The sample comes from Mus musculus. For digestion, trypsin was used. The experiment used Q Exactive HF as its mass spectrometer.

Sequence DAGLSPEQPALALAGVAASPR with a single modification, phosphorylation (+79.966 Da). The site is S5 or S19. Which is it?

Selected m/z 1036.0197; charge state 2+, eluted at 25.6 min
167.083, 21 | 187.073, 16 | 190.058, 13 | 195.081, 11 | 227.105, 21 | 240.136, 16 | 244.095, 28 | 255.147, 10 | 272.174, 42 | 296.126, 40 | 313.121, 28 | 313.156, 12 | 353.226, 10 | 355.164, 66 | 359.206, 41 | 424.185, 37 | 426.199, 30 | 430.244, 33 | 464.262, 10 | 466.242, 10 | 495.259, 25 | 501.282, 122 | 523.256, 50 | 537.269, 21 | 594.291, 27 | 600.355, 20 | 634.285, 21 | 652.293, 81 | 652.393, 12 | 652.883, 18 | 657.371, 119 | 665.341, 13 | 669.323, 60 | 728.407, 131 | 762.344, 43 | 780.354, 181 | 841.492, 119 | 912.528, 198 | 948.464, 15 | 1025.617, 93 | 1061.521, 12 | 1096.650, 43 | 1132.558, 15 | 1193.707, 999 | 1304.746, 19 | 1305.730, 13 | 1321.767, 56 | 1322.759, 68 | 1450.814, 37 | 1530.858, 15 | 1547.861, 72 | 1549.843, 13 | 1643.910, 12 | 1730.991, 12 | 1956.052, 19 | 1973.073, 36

The ion evidence from y8 at 728.407, y10 at 912.528 and y13 at 1193.707 matches a modified S5 and not a modification on S19. It is on S5, making the peptide DAGLS[+79.9663]PEQPALALAGVAASPR.

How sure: 0.99
Fragment ions: y2 (272.174) | y3 (359.206) | y4 (430.244) | y5 (501.282) | y6 (600.355) | y7 (657.371) | y8 (728.407) | y9 (841.492) | y10 (912.528) | y11 (1025.617) | y12 (1096.650) | y13 (1193.707) | y14 (1321.767) | y15 (1450.814) | y16 (1547.861) | b2 (187.073) | b3 (244.095) | y2-NH3 (255.147) | y14-NH3 (1304.746) | b5-H3PO4 (426.199) | b6-H3PO4 (523.256) | b7-H3PO4 (652.293) | b8-H3PO4 (780.354) | PE internal (227.105) | PEQ internal (355.164) | y14 isotope (1322.759)